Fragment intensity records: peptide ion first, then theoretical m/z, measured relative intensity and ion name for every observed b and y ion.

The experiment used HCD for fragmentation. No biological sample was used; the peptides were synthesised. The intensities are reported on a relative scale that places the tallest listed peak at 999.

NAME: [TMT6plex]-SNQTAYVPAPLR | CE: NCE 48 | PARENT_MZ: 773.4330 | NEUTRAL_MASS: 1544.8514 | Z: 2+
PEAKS
993.520 / 95 "b7" | 894.452 / 559 "b6" | 886.515 / 131 "y8" | 731.389 / 939 "b5" | 660.351 / 701 "b4" |
652.414 / 119 "y6" | 559.304 / 428 "b3" | 553.346 / 392 "y5" | 431.245 / 416 "b2" | 385.256 / 226 "y3" |
317.202 / 428 "b1" | 288.203 / 95 "y2" | 175.119 / 999 "y1"
END

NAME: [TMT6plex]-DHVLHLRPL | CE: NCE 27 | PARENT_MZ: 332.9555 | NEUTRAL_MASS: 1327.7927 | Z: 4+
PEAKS
748.483 / 40 "y6" | 694.409 / 240 "b4" | 635.399 / 200 "y5" | 581.324 / 260 "b3" | 498.340 / 999 "y4" |
492.809 / 20 "y8^2" | 482.256 / 699 "b2" | 472.779 / 10 "b6^2" | 424.279 / 130 "y7^2" | 416.237 / 150 "b5^2" |
399.907 / 40 "b8^3" | 385.256 / 689 "y3" | 374.745 / 180 "y6^2" | 367.556 / 90 "b7^3" | 347.708 / 50 "b4^2" |
345.197 / 569 "b1" | 328.875 / 120 "y8^3" | 318.203 / 589 "y5^2" | 291.166 / 160 "b3^2" | 277.827 / 200 "b5^3" |
249.674 / 50 "y4^2" | 241.632 / 320 "b2^2" | 229.155 / 410 "y2"
END

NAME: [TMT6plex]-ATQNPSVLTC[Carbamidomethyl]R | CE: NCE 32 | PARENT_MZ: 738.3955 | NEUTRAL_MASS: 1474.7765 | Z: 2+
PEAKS
1301.672 / 200 "b10" | 1175.584 / 779 "y10" | 1141.641 / 230 "b9" | 1074.536 / 340 "y9" | 1040.594 / 480 "b8" |
946.477 / 490 "y8" | 927.510 / 629 "b7" | 832.435 / 969 "y7" | 828.441 / 240 "b6" | 741.409 / 60 "b5" |
735.382 / 80 "y6" | 648.350 / 80 "y5" | 644.357 / 999 "b4" | 549.281 / 210 "y4" | 530.314 / 420 "b3" |
436.197 / 140 "y3" | 402.255 / 370 "b2" | 335.150 / 100 "y2" | 301.207 / 659 "b1" | 175.119 / 470 "y1"
END

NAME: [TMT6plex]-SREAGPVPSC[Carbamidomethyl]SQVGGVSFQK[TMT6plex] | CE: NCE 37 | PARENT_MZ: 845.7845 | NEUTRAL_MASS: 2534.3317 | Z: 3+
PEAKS
1609.821 / 30 "y13" | 1357.673 / 30 "b11" | 1265.705 / 50 "y10" | 1110.610 / 40 "b9" | 1050.615 / 310 "y8" |
951.546 / 999 "y7" | 942.975 / 50 "b17^2" | 926.526 / 639 "b7" | 894.525 / 280 "y6" | 849.925 / 260 "b15^2" |
837.503 / 160 "y5" | 827.457 / 80 "b6" | 821.414 / 200 "b14^2" | 805.414 / 60 "y13^2" | 792.904 / 220 "b13^2" |
743.370 / 979 "b12^2" | 738.435 / 849 "y4" | 730.405 / 130 "b5" | 713.372 / 130 "y11^2" | 679.340 / 270 "b11^2" |
673.383 / 60 "b4" | 651.403 / 330 "y3" | 635.824 / 200 "b10^2" | 602.346 / 60 "b3" | 555.809 / 100 "b9^2" |
512.293 / 90 "b8^2" | 504.334 / 420 "y2" | 463.766 / 380 "b7^2" | 414.232 / 230 "b6^2" | 376.276 / 619 "y1" |
365.706 / 80 "b5^2" | 337.195 / 30 "b4^2" | 326.205 / 30 "y3^2"
END

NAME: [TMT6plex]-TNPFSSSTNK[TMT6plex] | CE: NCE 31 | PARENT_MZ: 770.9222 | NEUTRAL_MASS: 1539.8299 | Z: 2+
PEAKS
1210.627 / 380 "y9" | 1165.569 / 150 "b9" | 1096.584 / 999 "y8" | 1051.526 / 90 "b8" | 999.531 / 120 "y7" |
863.446 / 80 "b6" | 852.462 / 350 "y6" | 776.414 / 230 "b5" | 765.430 / 290 "y5" | 689.382 / 230 "b4" |
678.398 / 200 "y4" | 605.817 / 40 "y9^2" | 591.366 / 120 "y3" | 548.795 / 90 "y8^2" | 542.314 / 80 "b3" |
490.319 / 160 "y2" | 445.261 / 909 "b2" | 376.276 / 260 "y1" | 331.218 / 420 "b1"
END

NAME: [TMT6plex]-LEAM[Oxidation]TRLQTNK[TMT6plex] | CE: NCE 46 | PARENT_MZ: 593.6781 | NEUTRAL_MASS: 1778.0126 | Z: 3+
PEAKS
1060.602 / 10 "b7" | 832.509 / 200 "y5" | 719.425 / 210 "y4" | 690.369 / 60 "b4" | 654.369 / 10 "y9^2" |
591.366 / 490 "y3" | 545.333 / 210 "y7^2" | 543.334 / 579 "b3" | 494.809 / 999 "y6^2" | 490.319 / 410 "y2" |
472.297 / 779 "b2" | 376.276 / 420 "y1" | 360.216 / 10 "y4^2" | 343.254 / 619 "b1"
END

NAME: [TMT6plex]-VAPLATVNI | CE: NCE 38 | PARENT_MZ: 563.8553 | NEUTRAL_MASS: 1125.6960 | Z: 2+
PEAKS
881.566 / 60 "b7" | 782.497 / 609 "b6" | 681.450 / 809 "b5" | 610.413 / 829 "b4" | 497.328 / 70 "b3" |
400.276 / 999 "b2" | 329.239 / 280 "b1" | 246.145 / 310 "y2" | 132.102 / 80 "y1"
END

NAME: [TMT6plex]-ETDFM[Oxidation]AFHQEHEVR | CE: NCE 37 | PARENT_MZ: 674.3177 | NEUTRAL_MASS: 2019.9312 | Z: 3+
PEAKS
1152.554 / 150 "y9" | 1087.497 / 130 "b7" | 1081.517 / 210 "y8" | 940.428 / 290 "b6" | 934.449 / 789 "y7" |
869.391 / 230 "b5" | 797.390 / 919 "y6" | 741.332 / 70 "b10^2" | 722.356 / 959 "b4" | 669.331 / 559 "y5" |
576.781 / 60 "y9^2" | 575.287 / 999 "b3" | 541.262 / 130 "y8^2" | 540.289 / 490 "y4" | 467.728 / 400 "y7^2" |
460.260 / 70 "b2" | 403.230 / 70 "y3" | 399.199 / 40 "y6^2" | 359.213 / 170 "b1" | 274.187 / 749 "y2" |
175.119 / 909 "y1"
END

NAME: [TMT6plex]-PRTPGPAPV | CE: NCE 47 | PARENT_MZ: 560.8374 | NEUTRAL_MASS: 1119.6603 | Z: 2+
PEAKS
906.536 / 40 "b7" | 835.499 / 80 "b6" | 738.446 / 250 "b5" | 681.424 / 20 "b4" | 584.372 / 30 "b3" |
537.303 / 70 "y6" | 483.324 / 80 "b2" | 453.772 / 60 "b7^2" | 418.253 / 260 "b6^2" | 383.229 / 20 "y4" |
369.727 / 240 "b5^2" | 327.223 / 70 "b1" | 286.176 / 20 "y3" | 215.139 / 999 "y2"
END

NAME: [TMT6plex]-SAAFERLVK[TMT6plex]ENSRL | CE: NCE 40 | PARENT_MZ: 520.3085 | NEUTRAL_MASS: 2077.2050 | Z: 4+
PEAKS
735.387 / 200 "b5" | 618.321 / 80 "y5" | 606.345 / 440 "b4" | 597.677 / 440 "b12^3" | 594.369 / 440 "y8^2" |
588.011 / 160 "y13^3" | 568.666 / 280 "b11^3" | 537.827 / 719 "y7^2" | 530.652 / 160 "b10^3" | 489.278 / 160 "y4" |
488.293 / 240 "y6^2" | 487.638 / 120 "b9^3" | 459.276 / 999 "b3" | 448.616 / 160 "y9^3" | 446.248 / 280 "b6^2" |
388.239 / 360 "b2" | 317.202 / 120 "b1"
END

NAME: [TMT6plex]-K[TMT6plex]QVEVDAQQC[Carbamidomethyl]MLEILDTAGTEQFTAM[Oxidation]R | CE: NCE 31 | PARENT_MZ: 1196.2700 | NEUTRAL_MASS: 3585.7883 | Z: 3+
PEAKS
1698.800 / 50 "y15" | 1569.758 / 110 "y14" | 1484.847 / 60 "b9" | 1456.674 / 240 "y13" | 1356.789 / 130 "b8" |
1343.590 / 240 "y12" | 1230.648 / 60 "b17^2" | 1180.124 / 130 "b16^2" | 1157.693 / 170 "b6" | 1127.515 / 160 "y10" |
1122.610 / 90 "b15^2" | 1066.068 / 340 "b14^2" | 1056.478 / 250 "y9" | 1042.666 / 50 "b5" | 1009.526 / 999 "b13^2" |
999.456 / 80 "y8" | 945.005 / 450 "b12^2" | 943.598 / 60 "b4" | 898.409 / 30 "y7" | 888.463 / 400 "b11^2" |
822.943 / 490 "b10^2" | 814.555 / 30 "b3" | 769.366 / 60 "y6" | 742.927 / 250 "b9^2" | 678.898 / 200 "b8^2" |
641.308 / 40 "y5" | 614.869 / 50 "b7^2" | 587.428 / 30 "b1" | 579.350 / 280 "b6^2" | 521.837 / 40 "b5^2" |
494.239 / 40 "y4" | 472.302 / 30 "b4^2" | 175.119 / 30 "y1"
END

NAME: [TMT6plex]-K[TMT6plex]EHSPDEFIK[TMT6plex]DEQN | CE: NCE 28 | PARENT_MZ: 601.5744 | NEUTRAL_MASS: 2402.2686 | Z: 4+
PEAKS
975.531 / 30 "y6" | 862.447 / 120 "y5" | 771.422 / 40 "b9^2" | 757.746 / 410 "b13^3" | 715.059 / 669 "b12^3" |
714.880 / 559 "b8^2" | 672.045 / 340 "b11^3" | 641.346 / 390 "b7^2" | 633.703 / 999 "b10^3" | 576.824 / 150 "b6^2" |
561.803 / 10 "y7^2" | 514.617 / 30 "b9^3" | 505.189 / 50 "y4" | 488.269 / 20 "y6^2" | 476.922 / 280 "b8^3" |
470.784 / 170 "b4^2" | 427.900 / 270 "b7^3" | 427.268 / 60 "b3^2" | 390.162 / 10 "y3" | 384.885 / 100 "b6^3" |
358.739 / 20 "b2^2" | 261.119 / 150 "y2" | 133.061 / 270 "y1"
END